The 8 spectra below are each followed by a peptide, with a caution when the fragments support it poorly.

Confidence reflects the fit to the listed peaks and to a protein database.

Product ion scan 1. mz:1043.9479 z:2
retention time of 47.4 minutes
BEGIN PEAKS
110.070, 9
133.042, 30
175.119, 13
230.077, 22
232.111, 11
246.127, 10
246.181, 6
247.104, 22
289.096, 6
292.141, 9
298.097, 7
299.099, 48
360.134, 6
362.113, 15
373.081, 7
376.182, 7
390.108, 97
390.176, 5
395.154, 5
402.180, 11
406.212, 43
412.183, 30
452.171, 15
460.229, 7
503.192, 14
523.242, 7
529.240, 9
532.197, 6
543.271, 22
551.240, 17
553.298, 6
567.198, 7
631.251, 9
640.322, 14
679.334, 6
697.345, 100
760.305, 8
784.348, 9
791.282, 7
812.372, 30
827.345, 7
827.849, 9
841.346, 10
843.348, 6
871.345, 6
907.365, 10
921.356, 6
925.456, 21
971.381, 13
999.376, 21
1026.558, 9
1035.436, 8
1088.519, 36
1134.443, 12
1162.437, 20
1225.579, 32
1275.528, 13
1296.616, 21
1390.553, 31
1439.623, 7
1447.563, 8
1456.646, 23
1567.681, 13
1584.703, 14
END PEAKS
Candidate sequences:
1. DNC(+57.02)IQC(+57.02)AHYIDGPHC(+57.02)VK	99%
Theoretical neutral mass: 2085.8819 Da
Bonds covered: 14 of 16
Protein's organism: Homo sapiens
Observed mass: 2085.881 Da
Marked peaks: 697.345 -> y6, 390.108 -> b3, 406.212 -> y3, 1088.519 -> y9, 1225.579 -> y10, 1390.553 -> b11, 812.372 -> y7, 133.042 -> imm C(cam), 1456.646 -> y12, 230.077 -> b2, 543.271 -> y4, 925.456 -> y8, 999.376 -> b8, 1296.616 -> y11, 1162.437 -> b9, 452.171 -> int. GPHC(+57.02), 362.113 -> a3, 640.322 -> y5, 503.192 -> b4, 1584.703 -> y13, 971.381 -> a8, 1275.528 -> b10, 1567.681 -> y13-NH3, 1134.443 -> a9, 402.180 -> int. C(+57.02)IQ, 841.346 -> b14++, 110.070 -> imm H, 631.251 -> b5, 529.240 -> int. HYID, 784.348 -> y13-NH3++, 292.141 -> int. GPH, 1447.563 -> b12, 1035.436 -> precursor-NH3++, 791.282 -> b6, 298.097 -> int. HC(+57.02), 373.081 -> b3-NH3, 1439.623 -> y12-NH3, 921.356 -> b15++, 289.096 -> int. QC(+57.02), 360.134 -> int. QC(+57.02)A, 246.181 -> y2, 532.197 -> int. C(+57.02)AHY

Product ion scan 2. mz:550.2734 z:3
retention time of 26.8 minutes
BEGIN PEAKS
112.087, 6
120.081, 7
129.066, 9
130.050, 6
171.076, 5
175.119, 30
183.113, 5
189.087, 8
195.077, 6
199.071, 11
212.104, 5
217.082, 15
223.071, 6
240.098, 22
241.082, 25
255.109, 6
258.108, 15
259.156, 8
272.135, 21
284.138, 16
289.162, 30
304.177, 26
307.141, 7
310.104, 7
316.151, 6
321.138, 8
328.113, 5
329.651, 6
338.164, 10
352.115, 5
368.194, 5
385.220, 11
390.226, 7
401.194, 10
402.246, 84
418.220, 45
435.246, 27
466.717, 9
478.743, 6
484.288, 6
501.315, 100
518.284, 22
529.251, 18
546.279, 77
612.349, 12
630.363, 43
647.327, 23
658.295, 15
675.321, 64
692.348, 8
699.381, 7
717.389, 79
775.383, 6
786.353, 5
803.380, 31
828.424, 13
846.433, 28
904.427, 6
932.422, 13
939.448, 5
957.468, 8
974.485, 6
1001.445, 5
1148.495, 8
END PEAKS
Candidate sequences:
1. RFNQEQESEVLNR	99%
Theoretical neutral mass: 1647.7965 Da
Bonds covered: 11 of 12
Protein's organism: Homo sapiens
Observed mass: 1647.798 Da
Marked peaks: 501.315 -> y4, 402.246 -> y3, 717.389 -> y6, 546.279 -> b4, 675.321 -> b5, 418.220 -> b3, 630.363 -> y5, 803.380 -> b6, 289.162 -> y2, 175.119 -> y1, 846.433 -> y7, 304.177 -> b2, 647.327 -> a5, 240.098 -> int. QE-H2O, 518.284 -> a4, 272.135 -> y2-NH3, 529.251 -> b4-NH3, 217.082 -> int. ES, 258.108 -> int. QE, 658.295 -> b5-NH3, 828.424 -> y7-H2O, 932.422 -> b7, 612.349 -> y5-H2O, 385.220 -> y3-NH3, 199.071 -> int. ES-H2O, 401.194 -> b3-NH3, 338.164 -> b5++, 466.717 -> b7++, 189.087 -> int. ES-CO, 957.468 -> y8-NH3, 1148.495 -> b9, 699.381 -> y6-H2O, 120.081 -> imm F, 390.226 -> a3, 329.651 -> b5-NH3++, 478.743 -> y8-H2O++, 484.288 -> y4-NH3, 316.151 -> int. SEV, 112.087 -> imm R-NH3, 904.427 -> a7, 775.383 -> a6, 974.485 -> y8, 1001.445 -> b8-H2O, 786.353 -> b6-NH3

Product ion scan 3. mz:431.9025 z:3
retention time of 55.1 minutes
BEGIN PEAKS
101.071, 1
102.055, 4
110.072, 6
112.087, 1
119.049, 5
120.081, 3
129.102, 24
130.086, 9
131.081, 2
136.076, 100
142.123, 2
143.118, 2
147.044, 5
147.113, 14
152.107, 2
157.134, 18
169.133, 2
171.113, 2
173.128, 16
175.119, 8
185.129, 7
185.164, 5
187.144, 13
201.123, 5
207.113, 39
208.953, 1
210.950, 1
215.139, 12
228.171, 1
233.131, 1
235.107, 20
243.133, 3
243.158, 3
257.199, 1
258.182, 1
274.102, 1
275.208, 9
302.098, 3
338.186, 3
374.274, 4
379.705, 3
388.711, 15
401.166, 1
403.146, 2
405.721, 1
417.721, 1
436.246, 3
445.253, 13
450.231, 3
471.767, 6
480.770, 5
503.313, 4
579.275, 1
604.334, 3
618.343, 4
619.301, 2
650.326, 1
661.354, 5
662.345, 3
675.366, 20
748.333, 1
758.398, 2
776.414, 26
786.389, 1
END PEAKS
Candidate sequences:
1. (+42.01)-KYALTGDEVKK	85%
Theoretical neutral mass: 1292.6976 Da
Bonds covered: 10 of 10
Observed mass: 1292.686 Da
Marked peaks: 136.076 -> imm Y, 207.113 -> int. YA-CO, 776.414 -> y7, 129.102 -> y1-H2O, 675.366 -> y6, 235.107 -> int. YA, 157.134 -> int. AL-CO, 388.711 -> y7++, 147.113 -> y1, 445.253 -> y8++, 187.144 -> int. LT-CO, 215.139 -> int. LT, 130.086 -> y1-NH3, 275.208 -> y2, 185.129 -> int. AL, 471.767 -> y9-H2O++, 480.770 -> y9++, 374.274 -> y3, 503.313 -> y4, 618.343 -> y5, 102.055 -> imm E, 436.246 -> y8-H2O++, 338.186 -> y6++, 379.705 -> y7-H2O++, 302.098 -> int. GDE, 243.158 -> y4-H2O++, 171.113 -> b1, 143.118 -> a1, 758.398 -> y7-H2O, 403.146 -> int. TGDE, 257.199 -> y2-H2O, 274.102 -> int. TGD, 228.171 -> int. VK, 258.182 -> y2-NH3, 401.166 -> int. GDEV

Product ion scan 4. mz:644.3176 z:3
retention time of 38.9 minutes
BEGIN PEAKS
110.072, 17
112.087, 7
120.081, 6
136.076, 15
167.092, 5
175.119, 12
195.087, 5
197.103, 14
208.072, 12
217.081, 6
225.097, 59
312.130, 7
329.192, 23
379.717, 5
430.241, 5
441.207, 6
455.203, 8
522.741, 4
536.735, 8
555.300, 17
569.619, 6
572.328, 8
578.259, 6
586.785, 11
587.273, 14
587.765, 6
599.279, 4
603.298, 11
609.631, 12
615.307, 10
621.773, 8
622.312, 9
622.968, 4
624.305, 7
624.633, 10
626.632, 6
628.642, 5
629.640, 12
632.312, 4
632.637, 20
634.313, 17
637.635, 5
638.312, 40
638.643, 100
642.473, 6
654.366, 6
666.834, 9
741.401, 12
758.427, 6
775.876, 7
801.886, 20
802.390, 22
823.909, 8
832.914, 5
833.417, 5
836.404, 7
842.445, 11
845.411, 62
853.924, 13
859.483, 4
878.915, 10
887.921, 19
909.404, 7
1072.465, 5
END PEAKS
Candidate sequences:
1. SHSMRYFYTSVSRPGR	90%
Theoretical neutral mass: 1929.9268 Da
Bonds covered: 10 of 15
Observed mass: 1929.931 Da
Marked peaks: 638.643 -> precursor-NH3+++, 845.411 -> y14-NH3++, 225.097 -> b2, 638.312 -> precursor-H2O+++, 329.192 -> y3, 802.390 -> b13++ 13C, 801.886 -> b13++, 110.072 -> imm H, 555.300 -> y5-NH3, 136.076 -> imm Y, 197.103 -> a2, 853.924 -> y14++, 175.119 -> y1, 741.401 -> y7-NH3, 842.445 -> y8-NH3, 615.307 -> y15+++, 878.915 -> b15++, 666.834 -> y11++, 621.773 -> b10-H2O++, 455.203 -> b7++, 572.328 -> y5, 536.735 -> b8++, 112.087 -> imm R-NH3, 312.130 -> b3, 909.404 -> b7, 578.259 -> b9-H2O++, 654.366 -> y6-NH3, 569.619 -> y14+++, 758.427 -> y7, 120.081 -> imm F, 379.717 -> y7++, 430.241 -> y8++, 1072.465 -> b8, 859.483 -> y8, 599.279 -> b5

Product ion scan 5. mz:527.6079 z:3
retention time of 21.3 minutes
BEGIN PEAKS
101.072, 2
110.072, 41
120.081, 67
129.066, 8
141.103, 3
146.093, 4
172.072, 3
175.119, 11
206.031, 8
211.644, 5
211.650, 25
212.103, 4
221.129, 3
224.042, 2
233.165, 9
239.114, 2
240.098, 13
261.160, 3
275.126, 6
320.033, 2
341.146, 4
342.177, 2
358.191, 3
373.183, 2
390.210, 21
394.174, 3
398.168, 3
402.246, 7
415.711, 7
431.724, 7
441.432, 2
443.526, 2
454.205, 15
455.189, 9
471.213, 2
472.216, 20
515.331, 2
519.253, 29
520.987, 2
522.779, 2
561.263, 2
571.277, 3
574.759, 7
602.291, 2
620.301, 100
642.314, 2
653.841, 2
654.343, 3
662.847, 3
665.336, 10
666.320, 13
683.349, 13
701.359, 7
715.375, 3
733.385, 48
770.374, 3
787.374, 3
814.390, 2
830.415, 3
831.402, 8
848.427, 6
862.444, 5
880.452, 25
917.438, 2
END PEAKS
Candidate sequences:
1. (+42.01)-SWRKTFLTESQR	90%
Theoretical neutral mass: 1579.8107 Da
Bonds covered: 6 of 11
Protein's organism: Homo sapiens
Observed mass: 1579.802 Da
Marked peaks: 620.301 -> y5, 120.081 -> imm F, 733.385 -> y6, 519.253 -> y4, 880.452 -> y7, 390.210 -> y3, 175.119 -> y1, 233.165 -> int. FL-CO, 431.724 -> y7-H2O++, 862.444 -> y7-H2O, 715.375 -> y6-H2O, 261.160 -> int. FL, 358.191 -> y6-H2O++, 101.072 -> imm Q, 602.291 -> y5-H2O, 373.183 -> y3-NH3

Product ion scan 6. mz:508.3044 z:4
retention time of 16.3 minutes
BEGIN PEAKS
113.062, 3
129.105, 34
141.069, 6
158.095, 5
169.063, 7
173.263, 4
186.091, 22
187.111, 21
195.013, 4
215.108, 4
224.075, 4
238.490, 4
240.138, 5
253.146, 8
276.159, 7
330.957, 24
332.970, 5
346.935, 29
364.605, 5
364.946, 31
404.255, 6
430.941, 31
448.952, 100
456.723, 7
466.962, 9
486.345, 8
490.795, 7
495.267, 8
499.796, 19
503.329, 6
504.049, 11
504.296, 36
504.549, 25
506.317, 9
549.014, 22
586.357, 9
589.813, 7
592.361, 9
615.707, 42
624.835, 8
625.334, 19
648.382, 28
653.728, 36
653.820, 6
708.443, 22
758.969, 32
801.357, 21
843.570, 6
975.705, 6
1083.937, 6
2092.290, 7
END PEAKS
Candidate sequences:
1. ANAKKTSGNSVKIVKVKKE isolated at M+1	90%
Theoretical neutral mass: 2028.2055 Da
Bonds covered: 9 of 18
Protein's organism: Homo sapiens
Observed mass: 2029.188 Da (M+1 peak)
Marked peaks: 758.969 -> y14++, 186.091 -> b2, 708.443 -> y13++, 549.014 -> y15+++, 506.317 -> y14+++, 486.345 -> y8++, 276.159 -> y2, 169.063 -> b2-NH3, 843.570 -> y7, 503.329 -> y4, 404.255 -> y3, 158.095 -> a2

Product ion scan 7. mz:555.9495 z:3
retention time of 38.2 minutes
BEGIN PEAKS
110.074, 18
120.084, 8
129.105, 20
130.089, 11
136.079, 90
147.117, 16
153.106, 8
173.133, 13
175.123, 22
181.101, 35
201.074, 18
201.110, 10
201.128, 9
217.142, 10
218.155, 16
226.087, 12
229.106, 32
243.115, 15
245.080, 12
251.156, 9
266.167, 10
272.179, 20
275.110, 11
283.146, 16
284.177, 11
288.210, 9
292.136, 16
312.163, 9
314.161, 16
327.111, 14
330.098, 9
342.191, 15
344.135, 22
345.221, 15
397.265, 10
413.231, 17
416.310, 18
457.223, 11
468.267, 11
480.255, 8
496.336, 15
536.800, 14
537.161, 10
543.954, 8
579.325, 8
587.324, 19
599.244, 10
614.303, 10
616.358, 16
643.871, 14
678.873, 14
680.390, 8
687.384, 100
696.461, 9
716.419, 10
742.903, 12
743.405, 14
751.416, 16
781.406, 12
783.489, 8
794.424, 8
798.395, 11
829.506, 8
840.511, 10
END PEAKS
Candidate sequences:
1. YQSITHYRPVSASR isolated at M+1	55%
Observed mass: 1664.827 Da (M+1 peak)
Marked peaks: 110.074 -> imm H

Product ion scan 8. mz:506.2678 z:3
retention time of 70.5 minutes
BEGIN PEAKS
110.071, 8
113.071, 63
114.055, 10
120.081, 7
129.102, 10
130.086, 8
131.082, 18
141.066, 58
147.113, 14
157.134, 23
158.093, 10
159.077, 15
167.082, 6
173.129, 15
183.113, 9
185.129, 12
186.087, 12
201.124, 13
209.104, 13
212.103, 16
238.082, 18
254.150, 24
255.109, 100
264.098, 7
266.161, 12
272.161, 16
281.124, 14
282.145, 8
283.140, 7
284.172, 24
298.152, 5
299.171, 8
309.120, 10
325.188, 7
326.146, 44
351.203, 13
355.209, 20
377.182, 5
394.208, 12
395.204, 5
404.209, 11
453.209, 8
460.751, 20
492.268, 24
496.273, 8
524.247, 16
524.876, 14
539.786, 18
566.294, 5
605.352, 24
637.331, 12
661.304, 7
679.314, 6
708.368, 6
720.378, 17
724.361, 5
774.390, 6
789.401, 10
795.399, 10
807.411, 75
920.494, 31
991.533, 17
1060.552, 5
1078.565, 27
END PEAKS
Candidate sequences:
1. (+43.01)-PNALSALSDLHAHK	99%
Theoretical neutral mass: 1515.7794 Da
Bonds covered: 13 of 13
Protein's organism: Homo sapiens
Observed mass: 1515.782 Da
Marked peaks: 255.109 -> b2, 807.411 -> y7, 113.071 -> a1, 141.066 -> b1, 326.146 -> b3, 920.494 -> y8, 1078.565 -> y10, 605.352 -> y5, 254.150 -> int. ALS-H2O, 284.172 -> y2, 492.268 -> y4, 157.134 -> int. AL-CO, 460.751 -> y8++, 355.209 -> y3, 238.082 -> b2-NH3, 539.786 -> y10++, 131.082 -> int. SA-CO, 991.533 -> y9, 720.378 -> y6, 272.161 -> int. ALS, 159.077 -> int. SA, 173.129 -> int. LS-CO, 147.113 -> y1, 209.104 -> int. HA, 201.124 -> int. LS, 186.087 -> int. NA, 185.129 -> int. AL, 266.161 -> y2-H2O, 404.209 -> y7++, 158.093 -> int. NA-CO, 789.401 -> y7-H2O, 309.120 -> b3-NH3, 129.102 -> y1-H2O, 183.113 -> int. LS-H2O, 130.086 -> y1-NH3, 299.171 -> int. NAL, 110.071 -> imm H, 496.273 -> y9++, 453.209 -> int. SDLH, 1060.552 -> y10-H2O, 298.152 -> a3, 395.204 -> y7-H2O++

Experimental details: The sample is from Homo sapiens. The fragments were produced by HCD.